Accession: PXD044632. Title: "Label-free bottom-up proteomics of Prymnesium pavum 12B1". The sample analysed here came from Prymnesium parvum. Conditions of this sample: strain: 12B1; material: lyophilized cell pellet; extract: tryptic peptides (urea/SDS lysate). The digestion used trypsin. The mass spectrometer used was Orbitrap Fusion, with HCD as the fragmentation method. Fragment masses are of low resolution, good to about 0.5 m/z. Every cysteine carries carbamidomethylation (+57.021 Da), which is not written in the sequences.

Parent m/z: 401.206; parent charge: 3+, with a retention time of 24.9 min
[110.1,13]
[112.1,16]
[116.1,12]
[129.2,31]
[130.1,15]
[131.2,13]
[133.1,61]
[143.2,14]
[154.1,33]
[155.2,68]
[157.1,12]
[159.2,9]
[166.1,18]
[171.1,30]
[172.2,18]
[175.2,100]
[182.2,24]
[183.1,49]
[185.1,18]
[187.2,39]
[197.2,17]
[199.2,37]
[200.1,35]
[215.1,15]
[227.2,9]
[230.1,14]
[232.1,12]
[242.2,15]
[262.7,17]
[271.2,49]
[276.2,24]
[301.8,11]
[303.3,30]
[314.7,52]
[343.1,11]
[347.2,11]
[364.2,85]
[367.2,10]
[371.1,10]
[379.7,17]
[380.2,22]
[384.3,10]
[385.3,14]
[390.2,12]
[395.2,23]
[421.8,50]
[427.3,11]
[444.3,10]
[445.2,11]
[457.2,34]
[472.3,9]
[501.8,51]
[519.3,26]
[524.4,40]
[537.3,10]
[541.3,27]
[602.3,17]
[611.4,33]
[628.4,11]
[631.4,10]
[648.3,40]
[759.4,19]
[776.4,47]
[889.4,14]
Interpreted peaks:
y_1-H2O 157.1
y_2++ 166.1
y_1 175.2
b_2-H2O 182.2
y_4++ 271.2
y_5++ 314.7
b_3-NH3 343.1
y_6++ 364.2
b_7++ 379.7
precursor-H2O+++ 395.2
y_7++ 421.8
b_8-H2O++ or y_3-NH3 427.3
y_3 444.3
b_4-H2O 457.2
y_8++ 501.8
y_9++ 537.3
y_4 541.3
y_5 628.4
Match: QACDVSPIRR
Probability correct: 0.99
Molecular formula: C48H84N18O16S | Calculated monoisotopic mass: 1200.6033 Da | Explained intensity: 37% | Source protein: Small ribosomal subunit protein uS7 domain-containing protein (AB1Y20_010443, A0AB34IPS4)